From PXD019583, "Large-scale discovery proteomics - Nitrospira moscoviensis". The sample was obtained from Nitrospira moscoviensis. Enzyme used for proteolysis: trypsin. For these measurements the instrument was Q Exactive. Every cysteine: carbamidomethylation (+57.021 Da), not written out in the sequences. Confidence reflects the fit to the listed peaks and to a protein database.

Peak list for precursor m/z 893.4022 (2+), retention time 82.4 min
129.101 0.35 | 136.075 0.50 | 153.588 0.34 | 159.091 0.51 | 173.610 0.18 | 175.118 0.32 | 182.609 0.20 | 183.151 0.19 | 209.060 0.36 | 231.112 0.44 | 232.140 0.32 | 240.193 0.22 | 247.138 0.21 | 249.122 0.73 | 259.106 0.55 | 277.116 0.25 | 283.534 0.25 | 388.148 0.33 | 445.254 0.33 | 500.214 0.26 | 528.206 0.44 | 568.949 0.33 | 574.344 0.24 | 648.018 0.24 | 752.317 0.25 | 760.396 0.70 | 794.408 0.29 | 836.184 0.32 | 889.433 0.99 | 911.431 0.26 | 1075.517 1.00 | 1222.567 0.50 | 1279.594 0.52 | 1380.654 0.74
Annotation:
y1 175.12
y2 232.14
y4 445.25
y7 760.40
y8 889.43
y9 1075.52
y10 1222.57
y11 1279.59
y12 1380.65
b2 277.12
b2-H2O 259.11
b3-H2O 388.15
a2 249.12
immonium W 159.09
Sequences that fit:
1. EFETGFWESEVNVGR (99%)
Formula: C80H112N20O27 | Intensity explained: 57% | Backbone bonds with an ion: 10 of 14 | Protein: DUF262 domain-containing protein (NITMOv2_3340, A0A0K2GFJ8) | Protein positions: 263-277 | Species: Nitrospira moscoviensis